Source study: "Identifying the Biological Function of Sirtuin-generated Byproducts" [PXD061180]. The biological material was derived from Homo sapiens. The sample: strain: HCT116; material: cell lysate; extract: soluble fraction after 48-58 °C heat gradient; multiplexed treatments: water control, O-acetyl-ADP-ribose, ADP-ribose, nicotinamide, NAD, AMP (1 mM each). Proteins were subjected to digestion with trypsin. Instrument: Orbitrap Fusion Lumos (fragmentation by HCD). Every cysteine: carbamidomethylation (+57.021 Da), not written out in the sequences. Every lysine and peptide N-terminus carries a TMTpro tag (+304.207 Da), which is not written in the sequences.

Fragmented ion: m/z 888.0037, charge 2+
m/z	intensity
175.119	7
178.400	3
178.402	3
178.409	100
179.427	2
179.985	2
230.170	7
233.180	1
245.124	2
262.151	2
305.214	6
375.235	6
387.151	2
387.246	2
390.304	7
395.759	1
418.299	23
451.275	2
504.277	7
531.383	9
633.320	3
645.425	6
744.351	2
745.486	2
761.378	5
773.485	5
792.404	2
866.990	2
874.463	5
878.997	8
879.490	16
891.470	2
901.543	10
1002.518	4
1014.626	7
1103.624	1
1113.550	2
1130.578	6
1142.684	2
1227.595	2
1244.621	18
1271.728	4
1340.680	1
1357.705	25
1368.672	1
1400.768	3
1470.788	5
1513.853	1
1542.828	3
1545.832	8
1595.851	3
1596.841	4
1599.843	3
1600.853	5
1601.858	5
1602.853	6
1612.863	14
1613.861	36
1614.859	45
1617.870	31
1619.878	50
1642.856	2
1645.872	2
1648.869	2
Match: LLNQQIQEELSR, probability 99%
Modifications: only the fixed ones; Chemical formula: C70[13C]7H132N20[15N]2O25; Monoisotopic mass: 1773.9910 Da; Precursor mass error: +1.1 ppm; Explained intensity: 37%; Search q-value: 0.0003; Protein: Golgin subfamily B member 1 (GOLGB1, Q14789); Organism: Homo sapiens; Measured neutral mass: 1773.993 Da
Interpreted peaks:
m/z 1357.705: y11
m/z 418.299: b1
m/z 1244.621: y10
m/z 879.490: parent-NH3++
m/z 901.543: b5
m/z 531.383: b2
m/z 878.997: parent-H2O++
m/z 175.119: y1
m/z 1014.626: b6
m/z 504.277: y4
m/z 390.304: a1
m/z 1130.578: y9
m/z 645.425: b3
m/z 375.235: y3
m/z 305.214: whole tag
m/z 773.485: b4
m/z 761.378: y6
m/z 874.463: y7
m/z 1002.518: y8
m/z 1271.728: b8
m/z 1400.768: b9
m/z 633.320: y5
m/z 1142.684: b7
m/z 1113.550: y9-NH3
m/z 1227.595: y10-NH3
m/z 245.124: y2-NH3
m/z 262.151: y2
m/z 744.351: y6-NH3
m/z 745.486: a4
m/z 387.151: internal QEE
m/z 1340.680: y11-NH3
m/z 1513.853: b10